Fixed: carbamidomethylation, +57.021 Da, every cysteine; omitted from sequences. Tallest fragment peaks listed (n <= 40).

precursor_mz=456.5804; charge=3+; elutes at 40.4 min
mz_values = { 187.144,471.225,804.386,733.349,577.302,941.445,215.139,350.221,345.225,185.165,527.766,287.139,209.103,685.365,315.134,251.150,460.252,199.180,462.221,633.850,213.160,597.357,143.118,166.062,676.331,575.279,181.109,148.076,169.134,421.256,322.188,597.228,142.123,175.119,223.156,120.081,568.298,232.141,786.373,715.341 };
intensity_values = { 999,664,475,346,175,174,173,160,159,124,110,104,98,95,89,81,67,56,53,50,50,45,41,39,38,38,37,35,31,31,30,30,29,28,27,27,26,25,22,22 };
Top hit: TLVIHAGTDDLGR
Confidence in the match: 99%
Molecular formula: C58H98N18O20
Monoisotopic mass: 1366.7205 Da
Order not fixed by the main ion series: none
Annotated peaks: 175.119: y1, 232.141: y2, 345.225: y3, 460.252: y4, 575.279: y5, 676.331: y6, 733.349: y7, 804.386: y8, 941.445: y9, 471.225: y9++, 527.766: y10++, 577.302: y11++, 633.850: y12++, 215.139: b2, 715.341: y7-H2O, 786.373: y8-H2O, 462.221: y9-H2O++, 568.298: y11-H2O++, 187.144: a2, 181.109: int(HA-CO), 185.165: int(LV-CO), 209.103: int(HA), 213.160: int(LV), 223.156: int(IH-CO), 251.150: int(IH), 322.188: int(IHA), 350.221: int(VIH), 421.256: int(VIHA)

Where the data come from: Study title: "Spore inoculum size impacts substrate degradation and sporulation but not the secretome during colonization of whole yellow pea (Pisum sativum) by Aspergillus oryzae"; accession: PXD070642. The study covers Lathyrus oleraceus and Aspergillus oryzae RIB40. Aqueous extracts of colonized peas; SDC lysis, TCEP/CAA reduction-alkylation, Lys-C/trypsin digestion, C18 cleanup; nanoLC C18 85 min gradient, Orbitrap Exploris 480 DDA HCD, technical triplicates. The sample: material: aqueous extract of colonized pea; time: 7 days; medium: whole yellow pea (solid-state fermentation). The sample was digested using trypsin. Mass spectrometer used: Orbitrap Exploris 480.